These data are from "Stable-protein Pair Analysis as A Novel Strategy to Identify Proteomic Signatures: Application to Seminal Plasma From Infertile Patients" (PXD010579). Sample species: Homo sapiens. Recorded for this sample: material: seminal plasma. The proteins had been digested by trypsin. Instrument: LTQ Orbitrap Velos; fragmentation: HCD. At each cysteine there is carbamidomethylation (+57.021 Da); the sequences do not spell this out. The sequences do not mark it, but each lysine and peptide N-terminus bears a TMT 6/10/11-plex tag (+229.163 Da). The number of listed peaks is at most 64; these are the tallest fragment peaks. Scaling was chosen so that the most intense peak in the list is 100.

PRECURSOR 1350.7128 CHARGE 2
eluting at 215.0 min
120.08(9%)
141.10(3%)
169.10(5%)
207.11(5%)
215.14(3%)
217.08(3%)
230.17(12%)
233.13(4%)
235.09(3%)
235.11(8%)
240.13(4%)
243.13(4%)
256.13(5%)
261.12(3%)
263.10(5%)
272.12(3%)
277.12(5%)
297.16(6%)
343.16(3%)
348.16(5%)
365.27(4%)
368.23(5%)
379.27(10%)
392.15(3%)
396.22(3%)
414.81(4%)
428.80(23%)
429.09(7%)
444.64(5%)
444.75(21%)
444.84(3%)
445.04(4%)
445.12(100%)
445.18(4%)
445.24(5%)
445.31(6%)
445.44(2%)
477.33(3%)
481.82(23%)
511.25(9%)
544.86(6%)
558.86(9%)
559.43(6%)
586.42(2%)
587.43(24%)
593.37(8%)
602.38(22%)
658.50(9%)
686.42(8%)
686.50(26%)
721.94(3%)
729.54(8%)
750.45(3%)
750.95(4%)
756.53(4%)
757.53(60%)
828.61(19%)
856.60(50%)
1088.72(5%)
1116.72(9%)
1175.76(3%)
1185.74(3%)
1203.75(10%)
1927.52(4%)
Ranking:
1. KVAVPYSPAAGVDFELESFSE (very likely, 90%)
PTMs: only the fixed ones | Elemental formula: C119[13C]8H192N24[15N]2O38 | Calculated mass: 2699.4100 Da | Explained intensity: 48% | Source protein: Carboxypeptidase E (CPE, P16870) | Protein positions: 434-454 | Measured neutral mass: 2699.411 Da | Peptide ends: one end was not made by the enzyme
Peak identities:
y2	235.09
b1	587.43
b2	686.50
b3	757.53
b4	856.60
b6	1116.72
b7	1203.75
b10++	721.94
b11++	750.45
y2-H2O	217.08
b7-H2O	1185.74
a1	559.43
a2	658.50
a3	729.54
a4	828.61
a6	1088.72
a7	1175.76
int(PAA)	240.13
int(SPA)	256.13
int(GVD)	272.12
int(PAAG)	297.16
int(AGVD)	343.16
int(PYS)	348.16
int(DFE)	392.15
int(PAAGV)	396.22
int(PAAGVD)	511.25
imm F	120.08
intact tag	230.17
b11++ isotope	750.95